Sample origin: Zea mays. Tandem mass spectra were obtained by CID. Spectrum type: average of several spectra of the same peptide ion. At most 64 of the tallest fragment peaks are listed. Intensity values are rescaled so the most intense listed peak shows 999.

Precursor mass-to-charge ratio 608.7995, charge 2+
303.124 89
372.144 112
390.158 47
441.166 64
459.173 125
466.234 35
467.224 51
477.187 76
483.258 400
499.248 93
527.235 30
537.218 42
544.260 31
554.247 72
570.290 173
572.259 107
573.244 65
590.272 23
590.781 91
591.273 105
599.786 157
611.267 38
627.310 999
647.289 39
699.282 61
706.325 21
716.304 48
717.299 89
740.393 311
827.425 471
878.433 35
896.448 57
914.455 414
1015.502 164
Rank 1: SNTSSIGSPGPGR - 99%
Modified residues: none; Formula: C48H81N17O20; Calculated mass: 1215.5844 Da; Order taken from the database: S1-N2, P9-R13
Fragment ions: 483.258 is y5; 570.290 is y6; 627.310 is y7; 740.393 is y8; 827.425 is y9; 914.455 is y10; 1015.502 is y11; 303.124 is b3; 390.158 is b4; 477.187 is b5; 590.272 is b6; 647.289 is b7; 466.234 is y5-NH3; 896.448 is y10-H2O; 499.248 is y11-H2O(2+); 372.144 is b4-H2O; 459.173 is b5-H2O; 572.259 is b6-H2O; 573.244 is b6-NH3; 716.304 is b8-H2O; 717.299 is b8-NH3; 599.786 is prec-H2O(2+)